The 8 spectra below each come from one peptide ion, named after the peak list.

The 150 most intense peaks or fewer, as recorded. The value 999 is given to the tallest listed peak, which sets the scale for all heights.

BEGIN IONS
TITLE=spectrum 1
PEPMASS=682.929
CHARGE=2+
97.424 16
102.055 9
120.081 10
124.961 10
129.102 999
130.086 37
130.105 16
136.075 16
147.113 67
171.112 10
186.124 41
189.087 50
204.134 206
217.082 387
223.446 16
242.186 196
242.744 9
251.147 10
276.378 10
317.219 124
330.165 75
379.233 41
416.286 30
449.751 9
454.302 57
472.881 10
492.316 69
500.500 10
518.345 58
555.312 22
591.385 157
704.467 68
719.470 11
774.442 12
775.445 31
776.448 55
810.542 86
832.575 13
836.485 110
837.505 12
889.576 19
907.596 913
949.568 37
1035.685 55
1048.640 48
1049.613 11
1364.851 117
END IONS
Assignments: 102.06 Imm-E; 129.10 y1-18; 130.09 y1-17; 130.11 y1-18 isotope; 147.11 y1; 171.11 int. IG; 186.12 y2-18; 189.09 a2; 204.13 y2; 217.08 b2; 242.19 int. IK; 317.22 y3; 330.17 b3; 379.23 int. PPAI; 416.29 y4; 454.30 y9^2+; 492.32 int. PPAII; 518.35 y10^2+; 555.31 b5; 591.39 int. PPAIIV; 810.54 y8; 836.49 b8; 907.60 y9; 949.57 b9; 1035.69 y10; 1048.64 b10; 1364.85 precursor
Match: SEIKPPAIIVIGK - 99%
Intensity explained: 92% | Source protein: uroporphyrinogen-III C-methyltransferase (NVIE_027750, A0A060HUE4) | Species: Nitrososphaera viennensis | Order not fixed by the main ion series: S1-E2, P6-I8

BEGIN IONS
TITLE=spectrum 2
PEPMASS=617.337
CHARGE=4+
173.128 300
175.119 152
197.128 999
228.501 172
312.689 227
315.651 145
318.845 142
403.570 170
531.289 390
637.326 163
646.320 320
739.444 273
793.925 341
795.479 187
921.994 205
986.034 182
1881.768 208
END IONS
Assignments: 175.12 y1; 197.13 b2; 531.29 y4; 646.32 y5; 921.99 y16^2+; 986.03 y17^2+
Match: PVVSIQGSLEAINRDLKDVQER - 90%
Intensity explained: 49% | Source protein: Putative translin family protein (NVIE_012250, A0A060HIW3) | Species: Nitrososphaera viennensis | Order not fixed by the main ion series: P1-V2, V3-I5, G7-K17, V19-E21

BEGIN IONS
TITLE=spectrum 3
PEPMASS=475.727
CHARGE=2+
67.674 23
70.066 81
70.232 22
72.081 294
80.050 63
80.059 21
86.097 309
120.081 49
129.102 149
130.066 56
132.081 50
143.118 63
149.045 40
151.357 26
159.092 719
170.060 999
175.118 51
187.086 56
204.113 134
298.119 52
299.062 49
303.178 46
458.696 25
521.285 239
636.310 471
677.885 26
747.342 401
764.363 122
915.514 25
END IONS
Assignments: 120.08 Imm-F; 159.09 Imm-W; 175.12 y1; 298.12 b2-17; 303.18 y3; 521.29 y5; 636.31 y6; 747.34 y7-17; 764.36 y7
Match: WQDAFAGR - 99%
Intensity explained: 46% | Source protein: Myo-inositol-1-phosphate synthase (ino, A0A060HMU4) | Species: Nitrososphaera viennensis | Order not fixed by the main ion series: A4-F5, A6-G7

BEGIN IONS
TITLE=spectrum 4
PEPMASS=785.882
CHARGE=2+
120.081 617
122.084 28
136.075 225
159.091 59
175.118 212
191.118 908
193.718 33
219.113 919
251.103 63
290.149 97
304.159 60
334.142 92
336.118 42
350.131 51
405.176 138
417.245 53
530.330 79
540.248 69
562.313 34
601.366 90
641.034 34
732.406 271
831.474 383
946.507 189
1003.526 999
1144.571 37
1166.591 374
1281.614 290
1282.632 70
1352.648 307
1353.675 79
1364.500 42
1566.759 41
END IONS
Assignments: 120.08 Imm-F; 136.08 Imm-Y; 175.12 y1; 191.12 a2; 219.11 b2; 290.15 b3; 304.16 y2; 334.14 int. FAD; 336.12 int. DYG; 350.13 int. ADY; 405.18 b4; 417.25 y3; 530.33 y4; 601.37 y5; 732.41 y6; 831.47 y7; 946.51 y8; 1003.53 y9; 1166.59 y10; 1281.61 y11; 1352.65 y12
Match: AFADYGDVMALLER - 99%
Intensity explained: 92% | Source protein: Aspartate--tRNA(Asp/Asn) ligase (aspS2, A0A060HJF1) | Species: Nitrososphaera viennensis | Order not fixed by the main ion series: A1-F2

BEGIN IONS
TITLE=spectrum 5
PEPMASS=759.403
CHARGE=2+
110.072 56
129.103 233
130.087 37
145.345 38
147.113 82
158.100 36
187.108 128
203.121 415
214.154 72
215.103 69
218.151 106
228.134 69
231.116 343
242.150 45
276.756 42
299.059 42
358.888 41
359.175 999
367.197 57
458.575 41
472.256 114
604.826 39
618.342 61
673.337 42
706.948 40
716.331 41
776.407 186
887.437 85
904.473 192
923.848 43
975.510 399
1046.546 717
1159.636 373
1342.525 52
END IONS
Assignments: 129.10 y1-18; 130.09 y1-17; 147.11 y1; 203.12 a2; 214.15 int. QI-28; 218.15 y2; 228.13 int. VQ; 231.12 b2; 242.15 int. QI; 359.18 b3; 472.26 b4; 618.34 y6; 776.41 y8; 887.44 y9-17; 904.47 y9; 975.51 y10; 1046.55 y11; 1159.64 y12
Match: MVQIAAQSADTALAK - 99%
Intensity explained: 85% | Source protein: Uncharacterized protein (NVIE_011160, A0A060HP55) | Species: Nitrososphaera viennensis | Order not fixed by the main ion series: M1-V2, S8-A9, D10-L13

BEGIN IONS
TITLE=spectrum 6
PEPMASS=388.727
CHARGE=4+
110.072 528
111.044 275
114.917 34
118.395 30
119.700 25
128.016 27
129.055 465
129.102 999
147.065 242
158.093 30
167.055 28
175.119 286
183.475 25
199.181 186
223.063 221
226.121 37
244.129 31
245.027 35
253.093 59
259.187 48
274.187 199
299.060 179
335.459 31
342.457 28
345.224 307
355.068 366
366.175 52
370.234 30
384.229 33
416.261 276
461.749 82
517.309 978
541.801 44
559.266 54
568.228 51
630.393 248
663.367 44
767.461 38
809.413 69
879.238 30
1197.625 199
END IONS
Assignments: 110.07 Imm-H; 158.09 y1-17; 175.12 y1; 199.18 a2; 244.13 int. KD; 253.09 int. DH; 274.19 y2; 345.22 y3; 366.18 int. LDH; 384.23 y7^2+; 416.26 y4; 461.75 b8^2+; 517.31 y5; 541.80 y10^2+; 630.39 y6; 663.37 y12^2+; 1197.63 y11
Match: LLKDSLDHITAAVR - 99%
Intensity explained: 52% | Source protein: Putative anaerobic ribonucleoside-triphosphate reductase (NVIE_020280, A0A060HM85) | Species: Nitrososphaera viennensis | Order not fixed by the main ion series: S5-D7

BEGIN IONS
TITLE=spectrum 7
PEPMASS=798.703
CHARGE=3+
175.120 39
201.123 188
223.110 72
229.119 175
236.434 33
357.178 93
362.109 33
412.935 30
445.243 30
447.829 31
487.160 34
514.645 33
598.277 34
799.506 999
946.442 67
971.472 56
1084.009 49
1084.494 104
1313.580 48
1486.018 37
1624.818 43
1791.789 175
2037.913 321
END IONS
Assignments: 175.12 y1; 201.12 a2; 229.12 b2; 357.18 b3; 971.47 y7; 1791.79 y13; 2037.91 y15
Match: VEQFVYC(cam)RPEDSWKEHER - 90%
Intensity explained: 38% | Source protein: Serine--tRNA ligase (serS, A0A060HD38) | Species: Nitrososphaera viennensis | Order not fixed by the main ion series: V1-E2, F4-V5, Y6-D11, S12-E17

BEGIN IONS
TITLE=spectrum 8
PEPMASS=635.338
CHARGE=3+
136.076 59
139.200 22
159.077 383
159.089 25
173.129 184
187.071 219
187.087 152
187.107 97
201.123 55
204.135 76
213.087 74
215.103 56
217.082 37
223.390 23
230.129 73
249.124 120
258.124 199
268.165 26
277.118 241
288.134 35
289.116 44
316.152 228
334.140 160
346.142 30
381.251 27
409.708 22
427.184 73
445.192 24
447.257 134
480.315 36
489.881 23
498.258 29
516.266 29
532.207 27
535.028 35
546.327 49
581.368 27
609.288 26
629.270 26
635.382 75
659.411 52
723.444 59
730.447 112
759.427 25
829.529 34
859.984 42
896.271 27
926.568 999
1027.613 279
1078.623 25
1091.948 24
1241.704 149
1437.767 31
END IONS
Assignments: 159.08 a2; 173.13 int. SI-28; 187.07 b2; 187.11 y2-17; 201.12 int. SI; 204.14 y2; 215.10 int. DV; 217.08 int. ES; 249.12 int. FE-28; 268.17 int. PVA; 277.12 int. FE; 316.15 int. SID; 334.14 b3; 381.25 int. PVAL; 445.19 int. ESID; 447.26 y4; 480.32 int. PVALV; 532.21 b5-18; 546.33 y5; 659.41 y6; 730.45 y7; 926.57 y9; 1027.61 y10; 1241.70 y12
Match: DAFESIDVTPVALVKDGK - 99%
Intensity explained: 73% | Source protein: Glutamyl-tRNA(Gln) amidotransferase subunit D (gatD, A0A060HJ55) | Species: Nitrososphaera viennensis | Order not fixed by the main ion series: D1-A2, E4-I6, D7-V8, P10-V11, K15-D16, G17-K18

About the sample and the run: Sample organism: Nitrososphaera viennensis EN76. Biomass filtered, bead-beating lysis, TRIzol protein extraction, methanol/acetone wash, in-solution Lys-C/trypsin digestion, desalting; 0.5 µg peptides on EASY-Spray C18, label-free DDA HCD on Q Exactive Plus. Peptides were generated by digestion with trypsin. The spectra were recorded on Q Exactive Plus. These are deconvoluted peaks, so an ion of higher charge, the precursor included, can appear at its 1+ m/z.